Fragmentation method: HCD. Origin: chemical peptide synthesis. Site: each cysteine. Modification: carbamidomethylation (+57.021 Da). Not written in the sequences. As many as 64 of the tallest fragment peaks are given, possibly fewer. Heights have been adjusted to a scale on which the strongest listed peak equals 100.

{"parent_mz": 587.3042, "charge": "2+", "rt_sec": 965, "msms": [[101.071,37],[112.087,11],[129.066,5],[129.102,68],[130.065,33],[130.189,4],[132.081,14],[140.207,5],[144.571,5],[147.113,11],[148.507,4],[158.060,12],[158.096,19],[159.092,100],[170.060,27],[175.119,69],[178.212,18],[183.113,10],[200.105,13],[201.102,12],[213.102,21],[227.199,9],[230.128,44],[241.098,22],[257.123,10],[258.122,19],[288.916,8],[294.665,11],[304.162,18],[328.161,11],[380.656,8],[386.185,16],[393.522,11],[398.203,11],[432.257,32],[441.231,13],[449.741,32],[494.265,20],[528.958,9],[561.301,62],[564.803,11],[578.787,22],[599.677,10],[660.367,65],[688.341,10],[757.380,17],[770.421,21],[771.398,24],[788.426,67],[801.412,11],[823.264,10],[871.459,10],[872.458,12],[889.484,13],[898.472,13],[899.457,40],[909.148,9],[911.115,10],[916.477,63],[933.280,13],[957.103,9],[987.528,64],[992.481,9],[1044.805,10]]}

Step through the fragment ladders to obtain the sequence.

Taking the precursor at m/z 587.3042 with its charge of 2+, we get a neutral mass of 1172.594 Da.

Stepping through the y ions from the C-terminus, beginning from water plus a proton (19.018):
y1 175.119: +156.101 = R
y2 304.162: +129.043 = E
y3 432.257: +128.095 = K
y4 561.301: +129.044 = E
y5 660.367: +99.066 = V
y6 788.426: +128.059 = Q
y7 916.477: +128.051 = Q
y8 987.528: +71.051 = A
The gap from the last y ion to the whole peptide (MH+) is 186.07, which corresponds to W

Start at 1.007 (a proton) and follow the b series from the N-terminus:
b2 258.122: +257.115 = maybe A + W, or E + Q; order not shown
b3 386.185: +128.063 = Q

Match = WAQQVEKER, mass (calc.) = 1172.594 Da.

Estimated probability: 0.99
Assignments: 101.071 immonium Q; 112.087 immonium R-NH3; 159.092 immonium W; 175.119 y1; 200.105 int(AQ); 230.128 a2; 257.123 int(QQ); 258.122 b2; 304.162 y2; 328.161 int(AQQ); 386.185 b3; 432.257 y3; 449.741 y7-H2O(2+); 494.265 y8(2+); 561.301 y4; 578.787 p-NH3(2+); 660.367 y5; 770.421 y6-H2O; 771.398 y6-NH3; 788.426 y6; 898.472 y7-H2O; 899.457 y7-NH3; 916.477 y7; 987.528 y8